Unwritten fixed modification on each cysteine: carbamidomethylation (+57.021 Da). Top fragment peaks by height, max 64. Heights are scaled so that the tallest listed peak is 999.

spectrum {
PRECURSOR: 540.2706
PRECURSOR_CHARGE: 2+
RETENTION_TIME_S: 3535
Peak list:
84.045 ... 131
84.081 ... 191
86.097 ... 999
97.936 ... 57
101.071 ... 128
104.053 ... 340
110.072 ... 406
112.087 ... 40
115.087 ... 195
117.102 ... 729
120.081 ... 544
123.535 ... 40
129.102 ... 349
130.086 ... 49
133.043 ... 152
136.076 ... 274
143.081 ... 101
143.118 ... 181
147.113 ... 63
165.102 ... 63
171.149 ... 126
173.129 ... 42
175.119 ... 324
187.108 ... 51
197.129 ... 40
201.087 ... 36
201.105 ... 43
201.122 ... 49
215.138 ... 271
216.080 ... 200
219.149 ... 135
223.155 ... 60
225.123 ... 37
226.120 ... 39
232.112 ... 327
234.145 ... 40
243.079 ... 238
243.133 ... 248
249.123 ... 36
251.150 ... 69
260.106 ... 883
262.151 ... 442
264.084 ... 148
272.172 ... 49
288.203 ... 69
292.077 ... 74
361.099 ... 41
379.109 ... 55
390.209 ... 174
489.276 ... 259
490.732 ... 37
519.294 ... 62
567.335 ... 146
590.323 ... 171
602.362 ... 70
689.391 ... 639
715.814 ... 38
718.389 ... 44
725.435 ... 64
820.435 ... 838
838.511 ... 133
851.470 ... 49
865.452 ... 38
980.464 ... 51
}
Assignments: 175.119 is y1 | 262.151 is y2 | 390.209 is y3 | 489.276 is y4 | 602.362 is y5 | 689.391 is y6 | 820.435 is y7 | 980.464 is y8 | 490.732 is y8^2 | 260.106 is b2 | 232.112 is a2 | 173.129 is SL-28 internal | 201.122 is SL internal | 264.084 is CM-28 internal | 292.077 is CM internal | 361.099 is CMS-18 internal | 379.109 is CMS internal | 84.045 is imm(Q-17) | 86.097 is imm(L/I) | 101.071 is imm(Q) | 104.053 is imm(M) | 112.087 is imm(R-17) | 133.043 is imm(C(cam))
Possible identities:
- VCMSLVQSR [confident, 99%]
Modified residues: only the fixed ones
Elemental formula: C43H78N14O14S2
Monoisotopic mass: 1078.5263 Da
Matched intensity: 52%
Backbone bonds with an ion: 8 of 8
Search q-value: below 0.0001
Organism: Nematostella vectensis

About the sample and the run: Taxon: Nematostella vectensis. Digest: trypsin. The fragmentation method was HCD, and the measurements were made on Q Exactive.